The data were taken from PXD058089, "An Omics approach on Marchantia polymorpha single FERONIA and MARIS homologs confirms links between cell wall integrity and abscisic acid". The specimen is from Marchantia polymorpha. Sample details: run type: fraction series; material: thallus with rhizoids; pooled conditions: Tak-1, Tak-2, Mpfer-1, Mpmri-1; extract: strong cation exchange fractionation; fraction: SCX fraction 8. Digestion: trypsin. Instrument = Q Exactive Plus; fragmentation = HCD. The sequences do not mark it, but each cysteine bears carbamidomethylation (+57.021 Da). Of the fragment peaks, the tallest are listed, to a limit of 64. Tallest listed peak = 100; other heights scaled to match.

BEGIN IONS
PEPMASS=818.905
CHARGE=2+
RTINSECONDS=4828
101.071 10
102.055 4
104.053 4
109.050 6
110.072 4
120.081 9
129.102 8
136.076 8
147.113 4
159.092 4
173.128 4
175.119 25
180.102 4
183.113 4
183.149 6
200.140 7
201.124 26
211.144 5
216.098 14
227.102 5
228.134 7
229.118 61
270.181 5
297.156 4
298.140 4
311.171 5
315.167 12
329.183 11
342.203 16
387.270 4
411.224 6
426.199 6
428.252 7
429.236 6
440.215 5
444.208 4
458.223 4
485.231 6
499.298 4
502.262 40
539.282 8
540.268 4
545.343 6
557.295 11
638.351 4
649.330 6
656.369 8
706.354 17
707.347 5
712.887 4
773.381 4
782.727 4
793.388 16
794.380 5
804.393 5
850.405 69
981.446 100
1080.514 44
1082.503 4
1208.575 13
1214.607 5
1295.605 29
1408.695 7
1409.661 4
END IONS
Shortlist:
1) VELSQVMGSGFPTER [0.99]
Modified residues: none
Formula: C70H113N19O24S
Theoretical neutral mass: 1635.7927 Da
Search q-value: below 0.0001
Protein: FAD-binding FR-type domain-containing protein (AXG93_3271s1280, A0A176VQE3)
Species: Marchantia polymorpha
Measured neutral mass: 1635.795 Da
Fragment annotation: imm(Q) = 101.071; imm(E) = 102.055; imm(M) = 104.053; imm(F) = 120.081; y1 = 175.119; internal QV-CO = 200.140; a2 = 201.124; internal SQ = 216.098; internal QV = 228.134; b2 = 229.118; internal SQV-H2O = 297.156; internal LSQ-H2O = 311.171; internal SQV = 315.167; internal LSQ = 329.183; b3 = 342.203; b4-H2O = 411.224; internal LSQV = 428.252; b4 = 429.236; internal ELSQ = 458.223; y4-NH3 = 485.231; y4 = 502.262; b5-H2O = 539.282; b5-NH3 = 540.268; b5 = 557.295; b6-H2O = 638.351; y5 = 649.330; y6 = 706.354; y7 = 793.388; y8 = 850.405; y9 = 981.446; y10 = 1080.514; y11 = 1208.575; y12 = 1295.605; y13 = 1408.695